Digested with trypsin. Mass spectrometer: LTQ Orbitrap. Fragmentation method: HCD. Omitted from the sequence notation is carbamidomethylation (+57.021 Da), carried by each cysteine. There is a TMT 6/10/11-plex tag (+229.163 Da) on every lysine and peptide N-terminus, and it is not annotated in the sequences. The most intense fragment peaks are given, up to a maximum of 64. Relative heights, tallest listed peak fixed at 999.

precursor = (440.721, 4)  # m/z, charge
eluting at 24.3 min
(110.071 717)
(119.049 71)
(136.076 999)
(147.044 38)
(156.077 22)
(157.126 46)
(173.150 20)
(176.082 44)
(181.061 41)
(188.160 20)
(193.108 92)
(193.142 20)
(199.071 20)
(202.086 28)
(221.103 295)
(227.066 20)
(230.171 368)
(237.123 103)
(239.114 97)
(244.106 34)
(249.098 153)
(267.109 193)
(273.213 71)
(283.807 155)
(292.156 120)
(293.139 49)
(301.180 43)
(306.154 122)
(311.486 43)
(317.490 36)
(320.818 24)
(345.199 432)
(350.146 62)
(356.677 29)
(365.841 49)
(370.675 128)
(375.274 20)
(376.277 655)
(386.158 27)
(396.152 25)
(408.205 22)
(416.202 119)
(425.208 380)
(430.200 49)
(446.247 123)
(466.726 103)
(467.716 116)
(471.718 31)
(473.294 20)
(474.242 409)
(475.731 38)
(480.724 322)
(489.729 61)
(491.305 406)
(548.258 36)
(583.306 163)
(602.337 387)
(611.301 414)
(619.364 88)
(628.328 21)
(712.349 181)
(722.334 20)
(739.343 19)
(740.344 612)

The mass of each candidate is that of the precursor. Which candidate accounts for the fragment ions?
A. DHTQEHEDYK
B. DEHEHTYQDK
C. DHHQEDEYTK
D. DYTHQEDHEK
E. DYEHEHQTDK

B, sequence DEHEHTYQDK. In terms of matched b and y ions, the counts are 4 for A, 11 for B, 2 for C, 2 for D and 3 for E.

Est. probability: 99%
Fragment matches:
mz,ion
136.08,Imm-Y
110.07,Imm-H
376.28,y1
740.34,b4
345.20,b1
611.30,b3
474.24,b2
491.31,y2
602.34,y3-NH3
230.17,tag ion
480.72,b6-H2O(2+)
221.10,HT-H2O internal
267.11,EH internal
712.35,a4
583.31,a3
249.10,EH-H2O internal
370.68,b4(2+)
446.25,a2
306.15,b3(2+)
239.11,HT internal
619.36,y3
489.73,b6(2+)
293.14,b5(3+)
430.20,b5-H2O(2+)
301.18,y3-H2O(2+)
396.15,EHE internal
722.33,b4-H2O
473.29,y2-H2O